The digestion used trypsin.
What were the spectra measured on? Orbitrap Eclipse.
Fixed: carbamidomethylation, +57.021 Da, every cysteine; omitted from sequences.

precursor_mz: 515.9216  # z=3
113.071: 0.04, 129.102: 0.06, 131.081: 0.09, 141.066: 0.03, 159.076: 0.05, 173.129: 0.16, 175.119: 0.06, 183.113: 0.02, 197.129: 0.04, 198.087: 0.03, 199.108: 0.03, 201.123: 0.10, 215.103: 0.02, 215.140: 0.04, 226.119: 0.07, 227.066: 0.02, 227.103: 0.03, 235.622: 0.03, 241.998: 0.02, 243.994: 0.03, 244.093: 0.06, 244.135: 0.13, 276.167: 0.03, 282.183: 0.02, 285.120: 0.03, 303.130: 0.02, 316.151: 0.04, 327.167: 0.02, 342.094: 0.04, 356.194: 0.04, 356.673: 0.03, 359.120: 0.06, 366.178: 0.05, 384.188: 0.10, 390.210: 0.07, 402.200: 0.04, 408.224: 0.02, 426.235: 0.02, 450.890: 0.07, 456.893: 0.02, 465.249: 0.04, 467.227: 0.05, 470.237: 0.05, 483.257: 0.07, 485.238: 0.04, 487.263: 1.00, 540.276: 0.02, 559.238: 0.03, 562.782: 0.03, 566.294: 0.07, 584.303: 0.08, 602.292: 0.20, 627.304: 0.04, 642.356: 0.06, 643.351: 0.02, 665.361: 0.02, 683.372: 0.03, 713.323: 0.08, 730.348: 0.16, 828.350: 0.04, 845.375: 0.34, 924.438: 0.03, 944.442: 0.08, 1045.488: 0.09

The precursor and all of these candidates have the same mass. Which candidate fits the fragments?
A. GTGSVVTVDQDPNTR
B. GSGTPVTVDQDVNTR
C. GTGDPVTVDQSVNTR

A fits best. Compare the matched b and y ions: 13 for A, 4 for B and 4 for C.

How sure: 0.99
Annotated peaks: 131.081 = a2, 141.066 = b2-H2O, 159.076 = b2, 173.129 = int VT-CO, 175.119 = y1, 183.113 = int VT-H2O, 198.087 = b3-H2O, 201.123 = int VT, 215.103 = int VD, 235.622 = y4-NH3^2, 244.093 = int DQ, 244.135 = y4^2, 276.167 = y2, 285.120 = b4-H2O, 303.130 = b4, 316.151 = int TVD, 356.673 = y6-H2O^2, 359.120 = int DQD, 384.188 = b5-H2O, 390.210 = y3, 402.200 = b5, 470.237 = y4-NH3, 483.257 = b6-H2O, 487.263 = y4, 584.303 = b7-H2O, 602.292 = y5, 683.372 = b8-H2O, 713.323 = y6-NH3, 730.348 = y6, 828.350 = y7-NH3, 845.375 = y7, 944.442 = y8, 1045.488 = y9